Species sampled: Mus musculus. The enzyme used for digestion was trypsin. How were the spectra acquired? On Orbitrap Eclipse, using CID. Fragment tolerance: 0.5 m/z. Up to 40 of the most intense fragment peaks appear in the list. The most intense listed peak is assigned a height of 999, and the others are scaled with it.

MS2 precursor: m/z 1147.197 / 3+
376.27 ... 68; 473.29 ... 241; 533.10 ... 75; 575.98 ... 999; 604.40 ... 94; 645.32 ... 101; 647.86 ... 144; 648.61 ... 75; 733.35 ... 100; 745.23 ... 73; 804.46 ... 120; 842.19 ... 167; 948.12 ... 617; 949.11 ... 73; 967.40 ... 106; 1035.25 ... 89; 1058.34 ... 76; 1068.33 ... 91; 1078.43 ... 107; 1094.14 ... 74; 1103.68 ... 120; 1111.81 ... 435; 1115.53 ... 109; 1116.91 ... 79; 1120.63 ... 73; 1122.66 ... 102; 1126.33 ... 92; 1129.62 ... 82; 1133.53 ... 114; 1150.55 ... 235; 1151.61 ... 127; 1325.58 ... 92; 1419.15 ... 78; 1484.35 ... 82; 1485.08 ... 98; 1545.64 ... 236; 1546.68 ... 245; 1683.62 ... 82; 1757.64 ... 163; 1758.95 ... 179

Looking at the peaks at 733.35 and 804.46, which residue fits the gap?
Gap of 71.11 observed, consistent with residue mass 71.04 for alanine (A).

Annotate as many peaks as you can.
y1: 376.27
y2: 473.29
y3: 604.40
y4: 733.35
y5: 804.46
y6: 967.40
y7: 1068.33
y9: 1325.58
y10^2: 745.23
y11: 1545.64
y13: 1757.64
b4: 645.32
b7: 1035.25
b8: 1150.55
b8^2: 575.98
b12^2: 842.19
b14^2: 948.12
b16^2: 1058.34
b17^2: 1122.66
b23^2: 1484.35
b8-NH3: 1133.53
b8+i: 1151.61
y11+i: 1546.68

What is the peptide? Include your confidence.
(tmt)-GSRDFGWDPC(cam)FQPDGYEQTYAEMPK(tmt) - 99%

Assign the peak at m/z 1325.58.
Ion y9 is the peak at m/z 1325.58: the last 9 residues (EQTYAEMPK), charge 1+.

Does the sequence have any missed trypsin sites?
The missed-cleavage count is 1, with no cut after R3.

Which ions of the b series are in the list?
b4, b7, b8, b12, b14, b16, b17 and b23.